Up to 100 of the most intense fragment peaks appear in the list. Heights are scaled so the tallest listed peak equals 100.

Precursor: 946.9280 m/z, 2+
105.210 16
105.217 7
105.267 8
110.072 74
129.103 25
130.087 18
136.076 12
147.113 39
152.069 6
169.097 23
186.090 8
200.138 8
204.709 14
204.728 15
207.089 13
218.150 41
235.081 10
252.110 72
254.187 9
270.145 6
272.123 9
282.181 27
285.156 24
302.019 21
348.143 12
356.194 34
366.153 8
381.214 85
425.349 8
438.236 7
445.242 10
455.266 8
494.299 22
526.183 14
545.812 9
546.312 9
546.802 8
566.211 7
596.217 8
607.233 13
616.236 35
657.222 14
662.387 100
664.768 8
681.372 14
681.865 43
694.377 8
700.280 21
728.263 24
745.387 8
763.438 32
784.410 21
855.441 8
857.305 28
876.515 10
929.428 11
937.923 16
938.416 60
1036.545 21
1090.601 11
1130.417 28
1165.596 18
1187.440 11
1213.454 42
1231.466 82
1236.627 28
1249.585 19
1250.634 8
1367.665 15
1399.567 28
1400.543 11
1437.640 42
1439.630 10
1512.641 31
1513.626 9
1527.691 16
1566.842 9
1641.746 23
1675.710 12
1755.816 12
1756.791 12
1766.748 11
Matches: {"HNNC(+57.02)MAEC(+57.02)LTPAIYAK": "high"}
Mass error: +1.9 ppm | Protein: Creatine kinase S-type, mitochondrial (CKMT2, P17540) | Organism: Homo sapiens | Neutral mass: 1891.841 Da | Order taken from the database: H1-N2
Explained peaks: H immonium = 110.072, y1-H2O = 129.103, y1-NH3 = 130.087, Y immonium = 136.076, y1 = 147.113, int PA = 169.097, y2-H2O = 200.138, y2 = 218.150, b2-NH3 = 235.081, b2 = 252.110, int TPA = 270.145, int PAI = 282.181, b3-H2O = 348.143, b3 = 366.153, y3 = 381.214, int PAIY = 445.242, y4 = 494.299, b4 = 526.183, b10-H2O(2+) = 607.233, b10(2+) = 616.236, b5 = 657.222, y6 = 662.387, b11(2+) = 664.768, b12(2+) = 700.280, b6 = 728.263, y7 = 763.438, b7 = 857.305, y8 = 876.515, p-H2O(2+) = 937.923, p-NH3(2+) = 938.416, y9 = 1036.545, b9 = 1130.417, y10 = 1165.596, b10-H2O = 1213.454, b10 = 1231.466, y11 = 1236.627, y12 = 1367.665, b12 = 1399.567, b13 = 1512.641, y13 = 1527.691, y14 = 1641.746, b14 = 1675.710

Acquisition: Sample origin: Homo sapiens. Protease: trypsin. Ion dissociation was performed by HCD.